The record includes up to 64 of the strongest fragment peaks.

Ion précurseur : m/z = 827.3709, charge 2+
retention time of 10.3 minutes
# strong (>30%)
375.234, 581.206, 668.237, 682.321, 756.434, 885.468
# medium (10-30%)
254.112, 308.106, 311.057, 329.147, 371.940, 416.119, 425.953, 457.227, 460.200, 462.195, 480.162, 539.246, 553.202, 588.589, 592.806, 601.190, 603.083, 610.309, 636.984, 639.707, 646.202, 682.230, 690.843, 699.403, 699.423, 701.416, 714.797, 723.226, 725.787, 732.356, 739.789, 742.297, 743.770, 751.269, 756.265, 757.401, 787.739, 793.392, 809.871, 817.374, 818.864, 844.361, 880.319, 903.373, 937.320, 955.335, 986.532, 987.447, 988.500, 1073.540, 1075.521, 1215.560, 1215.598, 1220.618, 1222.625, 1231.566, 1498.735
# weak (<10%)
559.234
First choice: [+57.0215]-DTC[+57.0215]FSTEGPNLVTR
ID confidence: outside chance, 35%
Explained peaks: 308.11 -> int. C[+57.0215]F, 375.23 -> y3, 416.12 -> b3-H2O, 553.20 -> a4, 581.21 -> b4, 668.24 -> b5, 682.32 -> y12-NH3^2, 690.84 -> y12^2, 699.42 -> y6, 732.36 -> y13-H2O^2, 751.27 -> b6-H2O, 756.43 -> y7, 818.86 -> parent-NH3^2, 880.32 -> b7-H2O, 885.47 -> y8, 937.32 -> b8-H2O, 955.34 -> b8, 986.53 -> y9, 1073.54 -> y10, 1220.62 -> y11

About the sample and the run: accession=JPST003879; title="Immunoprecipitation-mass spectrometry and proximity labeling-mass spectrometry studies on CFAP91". The sample was prepared from Mus musculus. Enzymatic digestion was performed using trypsin.